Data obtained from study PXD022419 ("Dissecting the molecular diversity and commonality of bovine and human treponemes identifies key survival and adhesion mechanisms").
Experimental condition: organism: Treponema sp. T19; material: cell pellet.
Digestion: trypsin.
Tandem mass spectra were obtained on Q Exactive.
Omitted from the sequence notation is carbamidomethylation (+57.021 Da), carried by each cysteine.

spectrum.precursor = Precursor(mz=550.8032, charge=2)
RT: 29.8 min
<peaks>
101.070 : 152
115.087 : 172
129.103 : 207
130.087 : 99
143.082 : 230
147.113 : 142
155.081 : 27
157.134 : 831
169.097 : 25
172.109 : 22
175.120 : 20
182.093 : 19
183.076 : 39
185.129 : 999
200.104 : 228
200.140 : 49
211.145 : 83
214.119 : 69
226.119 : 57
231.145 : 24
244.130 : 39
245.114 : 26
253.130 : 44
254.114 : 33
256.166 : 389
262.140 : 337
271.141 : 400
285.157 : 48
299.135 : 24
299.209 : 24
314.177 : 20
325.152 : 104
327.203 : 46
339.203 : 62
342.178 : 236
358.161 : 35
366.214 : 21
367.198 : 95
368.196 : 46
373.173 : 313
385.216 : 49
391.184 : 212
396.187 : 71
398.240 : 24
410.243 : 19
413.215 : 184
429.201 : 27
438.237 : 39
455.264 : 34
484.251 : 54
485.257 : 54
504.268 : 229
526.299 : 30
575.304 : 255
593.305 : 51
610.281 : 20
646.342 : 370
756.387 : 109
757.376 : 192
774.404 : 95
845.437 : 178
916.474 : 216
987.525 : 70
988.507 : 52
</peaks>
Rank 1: LAAAQAAIEDK [confident, 99%]
PTMs: none | Chemical formula: C47H81N13O17 | Share of listed intensity explained: 83% | Bond coverage: 9 of 10 | From protein: Pyruvate, phosphate dikinase (HMPREF9195_01459, A0AA87NQM2) | Location: 883-893 | Precursor neutral mass: 1099.592 Da | Order taken from the database: L1-A2
Ion assignments:
<peaks>
101.070 : 152 immonium Q
115.087 : 172 internal AA-CO
129.103 : 207 y1-H2O
130.087 : 99 y1-NH3
143.082 : 230 internal AA
147.113 : 142 y1
155.081 : 27 ?
157.134 : 831 a2
169.097 : 25 ?
172.109 : 22 internal AQ-CO
175.120 : 20 ?
182.093 : 19 ?
183.076 : 39 ?
185.129 : 999 b2
200.104 : 228 internal AQ
200.140 : 49 ?
211.145 : 83 ?
214.119 : 69 internal AAA
226.119 : 57 ?
231.145 : 24 ?
244.130 : 39 y2-H2O
245.114 : 26 y2-NH3
253.130 : 44 ?
254.114 : 33 ?
256.166 : 389 b3
262.140 : 337 y2
271.141 : 400 internal AAQ
285.157 : 48 ?
299.135 : 24 ?
299.209 : 24 a4
314.177 : 20 ?
325.152 : 104 ?
327.203 : 46 b4
339.203 : 62 ?
342.178 : 236 internal AAAQ
358.161 : 35 internal IED
366.214 : 21 ?
367.198 : 95 ?
368.196 : 46 ?
373.173 : 313 y3-H2O
385.216 : 49 ?
391.184 : 212 y3
396.187 : 71 ?
398.240 : 24 ?
410.243 : 19 ?
413.215 : 184 ?
429.201 : 27 internal AIED
438.237 : 39 b5-NH3
455.264 : 34 b5
484.251 : 54 ?
485.257 : 54 y10-H2O²⁺
504.268 : 229 y4
526.299 : 30 b6
575.304 : 255 y5
593.305 : 51 ?
610.281 : 20 ?
646.342 : 370 y6
756.387 : 109 y7-H2O
757.376 : 192 y7-NH3
774.404 : 95 y7
845.437 : 178 y8
916.474 : 216 y9
987.525 : 70 ?
988.507 : 52 ?
</peaks>